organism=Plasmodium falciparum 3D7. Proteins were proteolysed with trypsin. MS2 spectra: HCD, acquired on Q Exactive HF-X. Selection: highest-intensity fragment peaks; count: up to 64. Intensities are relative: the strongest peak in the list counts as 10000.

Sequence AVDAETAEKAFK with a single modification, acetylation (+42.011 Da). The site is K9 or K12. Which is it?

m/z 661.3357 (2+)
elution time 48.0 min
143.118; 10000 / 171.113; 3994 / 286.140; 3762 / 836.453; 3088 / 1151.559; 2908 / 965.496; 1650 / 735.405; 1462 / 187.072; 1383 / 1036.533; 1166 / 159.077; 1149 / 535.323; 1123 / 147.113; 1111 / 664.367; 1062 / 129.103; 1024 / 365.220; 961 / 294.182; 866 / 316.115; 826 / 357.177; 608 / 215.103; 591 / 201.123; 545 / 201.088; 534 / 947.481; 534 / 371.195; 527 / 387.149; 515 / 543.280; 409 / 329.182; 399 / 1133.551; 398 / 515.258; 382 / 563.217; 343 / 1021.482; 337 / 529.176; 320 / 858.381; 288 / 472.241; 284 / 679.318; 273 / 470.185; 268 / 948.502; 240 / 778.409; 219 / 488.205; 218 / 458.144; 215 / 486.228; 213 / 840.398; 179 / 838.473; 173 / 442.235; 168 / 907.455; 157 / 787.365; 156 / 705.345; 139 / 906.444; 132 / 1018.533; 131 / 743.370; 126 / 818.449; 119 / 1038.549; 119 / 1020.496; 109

The modification is on K9: AVDAETAEK[+42.0106]AFK. K9 fits y1 at 147.113, y2 at 294.182 and y3 at 365.220; the alternative, K12, fails to.

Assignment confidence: 0.90
Explained peaks:
147.113  y1
294.182  y2
365.220  y3
535.323  y4
664.367  y5
735.405  y6
836.453  y7
965.496  y8
1036.533  y9
1151.559  y10
171.113  b2
286.140  b3
357.177  b4
129.103  y1-18
818.449  y7-18
947.481  y8-18
1133.551  y10-18
143.118  a2
329.182  a4
159.077  int. DA-28
187.072  int. DA
201.088  int. AE
215.103  int. VD
316.115  int. DAE
371.195  int. AEK[+42.0106]
472.241  int. TAEK[+42.0106]